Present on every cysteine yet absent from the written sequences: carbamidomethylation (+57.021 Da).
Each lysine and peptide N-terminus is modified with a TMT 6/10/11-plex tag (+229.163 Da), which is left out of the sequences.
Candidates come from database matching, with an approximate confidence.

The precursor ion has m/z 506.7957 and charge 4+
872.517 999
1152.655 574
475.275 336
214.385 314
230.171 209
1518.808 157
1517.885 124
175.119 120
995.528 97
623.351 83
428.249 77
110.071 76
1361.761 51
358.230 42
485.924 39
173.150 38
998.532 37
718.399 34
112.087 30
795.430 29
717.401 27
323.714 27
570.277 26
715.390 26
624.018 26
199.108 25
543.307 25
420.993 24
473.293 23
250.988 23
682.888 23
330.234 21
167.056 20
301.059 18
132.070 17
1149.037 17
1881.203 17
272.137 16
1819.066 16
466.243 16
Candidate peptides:
#1 QAGGHKDPEKNR, probability 90%
Modifications: only the fixed ones
Chemical formula: C78[13C]12H149N24[15N]3O25
Theoretical neutral mass: 2023.1532 Da
Protein match: Tubulin-specific chaperone E (TBCE, Q15813)
Residues: 395-406
Neutral mass: 2023.154 Da
Fragment annotation: imm H = 110.07, imm R-NH3 = 112.09, y1 = 175.12, intact tag = 230.17, y2-NH3 = 272.14, y3^2 = 323.71, a1 = 330.23, b1 = 358.23, y5-NH3^2 = 428.25, KD internal = 473.29, b4 = 543.31, y5 = 872.52, b7 = 1152.66

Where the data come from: The biological source of the sample is Homo sapiens. The sample: strain: iPSC line with NKX2-1 GFP and SFTPC tdTomato reporters; material: iPSC-derived alveolar epithelial type 2 cells; genotype: doxycycline-inducible KRAS G12D in AAVS1; extract: whole proteome; tmt mix: doxycycline vs vehicle. The digest was prepared with trypsin. The spectra were recorded on Q Exactive HF-X. Fragment peaks have been charge-reduced to 1+ wherever their charge could be determined.